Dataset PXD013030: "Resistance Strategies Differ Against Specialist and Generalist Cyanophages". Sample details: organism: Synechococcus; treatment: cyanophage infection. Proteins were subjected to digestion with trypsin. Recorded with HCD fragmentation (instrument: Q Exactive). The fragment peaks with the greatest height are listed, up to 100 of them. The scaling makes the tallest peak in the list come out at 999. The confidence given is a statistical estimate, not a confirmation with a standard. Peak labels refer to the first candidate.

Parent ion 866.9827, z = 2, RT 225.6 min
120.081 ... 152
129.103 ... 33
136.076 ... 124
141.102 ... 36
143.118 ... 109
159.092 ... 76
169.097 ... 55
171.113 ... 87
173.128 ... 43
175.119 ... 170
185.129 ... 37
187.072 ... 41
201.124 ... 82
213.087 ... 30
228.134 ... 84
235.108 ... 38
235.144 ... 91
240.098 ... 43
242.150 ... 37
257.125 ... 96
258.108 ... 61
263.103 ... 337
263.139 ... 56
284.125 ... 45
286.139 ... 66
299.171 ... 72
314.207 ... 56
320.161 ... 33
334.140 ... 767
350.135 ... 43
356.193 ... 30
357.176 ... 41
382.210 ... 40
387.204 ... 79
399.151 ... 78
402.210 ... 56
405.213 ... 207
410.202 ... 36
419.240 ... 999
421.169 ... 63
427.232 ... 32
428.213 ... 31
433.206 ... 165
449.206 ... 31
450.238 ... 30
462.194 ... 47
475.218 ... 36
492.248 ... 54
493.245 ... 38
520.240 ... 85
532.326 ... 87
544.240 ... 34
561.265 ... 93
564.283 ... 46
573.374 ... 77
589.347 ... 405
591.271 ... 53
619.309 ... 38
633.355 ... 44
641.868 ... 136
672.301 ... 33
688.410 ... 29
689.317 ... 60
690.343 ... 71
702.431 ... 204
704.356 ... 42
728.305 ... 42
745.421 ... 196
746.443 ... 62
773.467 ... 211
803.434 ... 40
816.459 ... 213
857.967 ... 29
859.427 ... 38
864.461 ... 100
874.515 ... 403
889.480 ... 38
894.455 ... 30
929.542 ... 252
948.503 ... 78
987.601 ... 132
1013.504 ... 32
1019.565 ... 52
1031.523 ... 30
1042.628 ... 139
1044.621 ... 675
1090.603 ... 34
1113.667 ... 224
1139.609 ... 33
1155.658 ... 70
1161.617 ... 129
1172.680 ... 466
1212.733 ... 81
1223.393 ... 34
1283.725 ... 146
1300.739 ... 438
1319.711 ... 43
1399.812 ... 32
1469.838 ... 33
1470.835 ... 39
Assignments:
m/z 120.08: immonium F
m/z 143.12: int. AV-28
m/z 171.11: int. AV
m/z 175.12: y1
m/z 185.13: int. AL
m/z 187.07: int. DA
m/z 228.13: int. VQ
m/z 235.11: a2
m/z 242.15: int. ALG
m/z 257.13: int. QQ
m/z 263.10: b2
m/z 286.14: int. DAV
m/z 299.17: int. AVQ
m/z 334.14: b3
m/z 356.19: int. VQQ
m/z 402.21: y3-17
m/z 405.21: a4
m/z 419.24: y3
m/z 427.23: int. AVQQ
m/z 433.21: b4
m/z 532.33: y4
m/z 544.24: b5-17
m/z 561.27: b5
m/z 589.35: y5
m/z 641.87: y12-18^2
m/z 672.30: b6-17
m/z 702.43: y6
m/z 773.47: y7
m/z 857.97: parent-18^2
m/z 859.43: b8
m/z 874.52: y8
m/z 987.60: y9
m/z 1013.50: b10-18
m/z 1031.52: b10
m/z 1044.62: y10
m/z 1155.66: y11-17
m/z 1172.68: y11
m/z 1300.74: y12
m/z 1399.81: y13
m/z 1470.84: y14
Proposed peptides:
1. FDAVQQGLTALGIPFR (prob. 90%)
Modifications: none | Formula: C80H125N21O22 | Matched intensity: 64% | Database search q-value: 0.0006